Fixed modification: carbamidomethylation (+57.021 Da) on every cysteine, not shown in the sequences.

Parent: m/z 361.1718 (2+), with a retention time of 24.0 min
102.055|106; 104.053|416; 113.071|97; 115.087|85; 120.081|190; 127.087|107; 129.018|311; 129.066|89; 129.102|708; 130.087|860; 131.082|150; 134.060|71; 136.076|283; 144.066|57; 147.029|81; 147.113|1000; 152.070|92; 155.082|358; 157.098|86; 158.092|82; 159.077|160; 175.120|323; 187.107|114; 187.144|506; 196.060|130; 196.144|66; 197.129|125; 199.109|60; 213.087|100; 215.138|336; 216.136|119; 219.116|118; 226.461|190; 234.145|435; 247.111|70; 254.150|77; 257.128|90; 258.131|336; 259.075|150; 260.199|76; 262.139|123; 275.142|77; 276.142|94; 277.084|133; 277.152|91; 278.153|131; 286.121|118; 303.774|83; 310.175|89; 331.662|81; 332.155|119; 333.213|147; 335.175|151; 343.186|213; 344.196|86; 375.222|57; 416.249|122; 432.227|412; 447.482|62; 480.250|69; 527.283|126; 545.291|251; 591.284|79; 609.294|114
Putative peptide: TGMPGMK (98%)
Elemental formula: C29H52N8O9S2
Calculated monoisotopic mass: 720.3299 Da
Backbone bonds with an ion: 5 of 6
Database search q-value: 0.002
Taxon: Drosophila melanogaster
Fragment ions: 147.113 y1+, 130.087 y1-NH3+, 129.102 y1-H2O+, 104.053 imm(M), 432.227 y4+, 159.077 b2+, 335.175 y3+, 131.082 a2+, 278.153 y2+, 286.121 internal-GMP

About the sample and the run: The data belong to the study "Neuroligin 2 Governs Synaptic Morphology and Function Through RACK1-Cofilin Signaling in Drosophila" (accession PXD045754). organism=Drosophila melanogaster. The sample: extract: affinity pull-down. The proteins underwent trypsin digestion. Spectra were acquired by HCD fragmentation; the instrument was Q Exactive.